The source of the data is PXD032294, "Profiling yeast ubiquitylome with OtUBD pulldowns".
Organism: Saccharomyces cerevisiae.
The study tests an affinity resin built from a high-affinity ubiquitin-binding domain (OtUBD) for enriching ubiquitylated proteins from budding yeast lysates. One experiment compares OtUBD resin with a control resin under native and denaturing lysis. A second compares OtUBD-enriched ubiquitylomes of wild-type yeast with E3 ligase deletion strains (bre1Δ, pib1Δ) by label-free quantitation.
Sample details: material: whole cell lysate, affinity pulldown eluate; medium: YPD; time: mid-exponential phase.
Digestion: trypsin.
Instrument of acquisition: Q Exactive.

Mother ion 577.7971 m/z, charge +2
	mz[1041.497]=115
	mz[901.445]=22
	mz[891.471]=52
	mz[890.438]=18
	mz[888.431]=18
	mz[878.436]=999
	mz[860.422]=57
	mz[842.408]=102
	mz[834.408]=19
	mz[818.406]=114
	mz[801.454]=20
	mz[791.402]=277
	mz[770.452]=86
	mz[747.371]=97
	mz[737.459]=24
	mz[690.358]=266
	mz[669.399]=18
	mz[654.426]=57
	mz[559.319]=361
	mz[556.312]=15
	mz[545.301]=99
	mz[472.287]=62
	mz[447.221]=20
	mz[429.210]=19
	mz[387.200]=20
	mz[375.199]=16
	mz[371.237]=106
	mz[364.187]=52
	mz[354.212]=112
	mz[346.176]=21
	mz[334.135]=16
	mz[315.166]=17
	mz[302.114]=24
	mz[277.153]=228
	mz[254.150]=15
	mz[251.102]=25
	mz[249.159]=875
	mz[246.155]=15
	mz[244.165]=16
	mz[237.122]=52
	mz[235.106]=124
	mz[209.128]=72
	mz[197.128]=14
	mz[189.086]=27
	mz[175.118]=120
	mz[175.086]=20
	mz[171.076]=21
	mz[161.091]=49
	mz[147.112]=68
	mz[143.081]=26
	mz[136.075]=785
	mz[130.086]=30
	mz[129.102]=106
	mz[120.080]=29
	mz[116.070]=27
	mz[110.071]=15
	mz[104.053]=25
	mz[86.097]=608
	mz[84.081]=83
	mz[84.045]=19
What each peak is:
878.436	y8
249.159	a2
136.075	imm Y
86.097	imm L/I
559.319	y5
791.402	y7
690.358	y6
277.153	b2
175.118	y1
1041.497	y9
354.212	y3-NH3
371.237	y3
472.287	y4
860.422	y8-H2O
364.187	b3
161.091	internal ST-CO
189.086	internal ST
251.102	internal YS
104.053	imm M
171.076	internal ST-H2O
346.176	b3-H2O
447.221	b4-H2O
387.200	y7-H2O++
197.128	internal PV
Assignment: LYSTMSTPVR
Confidence in the match: very high, 99%
Mods: none | Formula: C50H83N13O16S | Calculated monoisotopic mass: 1153.5801 Da | Precursor error: -0.4 ppm | Explained intensity: 77% | Backbone bonds with an ion: 8 of 9 | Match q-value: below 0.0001 | Protein's organism: Saccharomyces cerevisiae